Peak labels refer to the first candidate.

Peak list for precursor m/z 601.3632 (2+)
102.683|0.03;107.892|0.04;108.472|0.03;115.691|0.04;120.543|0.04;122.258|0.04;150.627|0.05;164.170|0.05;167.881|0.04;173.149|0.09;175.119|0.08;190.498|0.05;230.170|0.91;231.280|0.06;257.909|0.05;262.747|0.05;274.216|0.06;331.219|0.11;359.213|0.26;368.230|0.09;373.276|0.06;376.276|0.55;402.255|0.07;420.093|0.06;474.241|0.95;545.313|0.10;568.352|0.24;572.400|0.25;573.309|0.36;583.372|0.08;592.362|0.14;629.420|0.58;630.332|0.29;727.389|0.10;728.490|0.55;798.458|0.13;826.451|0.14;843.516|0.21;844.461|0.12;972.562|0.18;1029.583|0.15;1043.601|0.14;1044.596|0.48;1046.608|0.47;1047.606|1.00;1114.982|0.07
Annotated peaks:
230.17,cleaved tag
331.22,a_1
359.21,b_1
376.28,y_1
474.24,b_2
545.31,a_3
572.40,y_3
573.31,b_3
592.36,prec-H2O^2+
629.42,y_4
630.33,b_4
727.39,b_5
728.49,y_5
798.46,a_6
826.45,b_6
843.52,y_6
Peptide candidates: {"(+229.16)-EDVGPVK(+229.16)": 0.99}
Molecular formula: C48[13C]8H94N10[15N]2O16; Theoretical neutral mass: 1200.7120 Da

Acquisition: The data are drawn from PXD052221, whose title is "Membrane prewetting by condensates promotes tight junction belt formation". Species: Canis lupus familiaris. Experimental condition: strain: MDCK-II. The proteins underwent trypsin digestion. Analysis was carried out on Orbitrap Fusion Lumos.